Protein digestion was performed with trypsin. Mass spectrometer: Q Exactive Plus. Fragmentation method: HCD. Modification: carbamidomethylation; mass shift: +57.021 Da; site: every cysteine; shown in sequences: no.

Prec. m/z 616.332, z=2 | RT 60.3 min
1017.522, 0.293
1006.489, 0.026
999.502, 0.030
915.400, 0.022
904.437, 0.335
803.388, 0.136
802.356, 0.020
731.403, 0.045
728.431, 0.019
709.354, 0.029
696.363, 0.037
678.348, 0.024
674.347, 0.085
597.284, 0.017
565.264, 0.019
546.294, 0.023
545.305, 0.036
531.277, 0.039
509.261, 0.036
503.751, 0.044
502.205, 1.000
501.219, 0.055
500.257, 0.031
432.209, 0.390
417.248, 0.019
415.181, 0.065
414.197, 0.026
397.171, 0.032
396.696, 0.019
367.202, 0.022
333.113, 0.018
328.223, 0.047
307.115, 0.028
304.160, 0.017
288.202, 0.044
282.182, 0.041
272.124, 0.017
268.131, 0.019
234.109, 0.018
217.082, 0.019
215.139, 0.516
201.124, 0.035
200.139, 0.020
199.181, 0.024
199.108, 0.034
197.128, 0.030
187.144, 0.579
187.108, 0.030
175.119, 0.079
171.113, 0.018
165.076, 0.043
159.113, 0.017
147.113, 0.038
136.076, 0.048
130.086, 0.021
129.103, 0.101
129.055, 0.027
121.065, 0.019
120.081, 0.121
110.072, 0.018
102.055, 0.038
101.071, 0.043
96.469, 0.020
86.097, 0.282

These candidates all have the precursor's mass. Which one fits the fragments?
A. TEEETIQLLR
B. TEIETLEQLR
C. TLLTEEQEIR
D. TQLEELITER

C
Matched b and y ions stand at 2 for A, 3 for B, 11 for C and 2 for D.

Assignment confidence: 99%
Matched peaks:
175.119	y1
288.202	y2
417.248	y3
545.305	y4
674.347	y5
803.388	y6
904.437	y7
1017.522	y8
509.261	y8^2
215.139	b2
328.223	b3
999.502	y8-18
500.257	y8-18^2
197.128	b2-18
187.144	a2
86.097	imm L/I
101.071	imm Q
102.055	imm E